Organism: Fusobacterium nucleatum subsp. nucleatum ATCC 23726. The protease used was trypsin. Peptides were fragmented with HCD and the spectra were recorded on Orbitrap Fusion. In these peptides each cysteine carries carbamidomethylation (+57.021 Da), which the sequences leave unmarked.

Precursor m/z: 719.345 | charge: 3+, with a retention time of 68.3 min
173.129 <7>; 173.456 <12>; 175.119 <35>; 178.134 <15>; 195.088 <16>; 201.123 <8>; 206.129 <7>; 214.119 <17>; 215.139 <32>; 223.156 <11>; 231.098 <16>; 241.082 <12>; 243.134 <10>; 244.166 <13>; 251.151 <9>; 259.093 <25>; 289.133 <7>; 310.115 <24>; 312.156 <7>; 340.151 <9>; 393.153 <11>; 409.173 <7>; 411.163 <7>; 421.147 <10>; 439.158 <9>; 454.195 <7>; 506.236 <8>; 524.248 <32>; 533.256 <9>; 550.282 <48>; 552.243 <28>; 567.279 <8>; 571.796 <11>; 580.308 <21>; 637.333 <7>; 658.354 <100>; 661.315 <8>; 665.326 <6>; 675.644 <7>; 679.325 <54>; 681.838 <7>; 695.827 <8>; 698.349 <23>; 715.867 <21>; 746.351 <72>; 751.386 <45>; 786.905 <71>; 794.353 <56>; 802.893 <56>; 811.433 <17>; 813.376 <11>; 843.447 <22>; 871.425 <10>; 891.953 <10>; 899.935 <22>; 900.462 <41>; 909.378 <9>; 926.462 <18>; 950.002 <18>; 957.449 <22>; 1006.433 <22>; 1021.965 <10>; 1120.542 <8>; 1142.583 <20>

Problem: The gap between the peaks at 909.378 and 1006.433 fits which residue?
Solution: Measured gap 97.055 versus residue mass 97.053: a match to proline (P).

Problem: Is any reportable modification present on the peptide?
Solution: Yes, deamidation on N12.

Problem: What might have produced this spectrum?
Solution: LEDGHITVERPN(+0.98)DEPFMR
Estimated confidence: firm, 99%

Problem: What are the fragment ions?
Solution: 746.351 (y12++); 802.893 (y13++); 794.353 (y6); 679.325 (y5); 550.282 (y4); 175.119 (y1); 215.139 (a2); 524.248 (a5); 552.243 (b5); 310.115 (internal DGH); 957.449 (y16++); 899.935 (y15++); 1006.433 (y8); 195.088 (internal GH); 223.156 (internal HI-CO); 871.425 (y14++); 243.134 (b2); 1021.965 (y17++); 439.158 (internal EDGH); 340.151 (b3-H2O); 251.151 (internal HI); 533.256 (y4-NH3); 909.378 (y7); 695.827 (y11++); 661.315 (y5-H2O); 201.123 (internal TV); 567.279 (b10-NH3++); 637.333 (a6); 681.838 (b12++); 289.133 (y2-NH3); 173.129 (internal TV-CO); 665.326 (b6)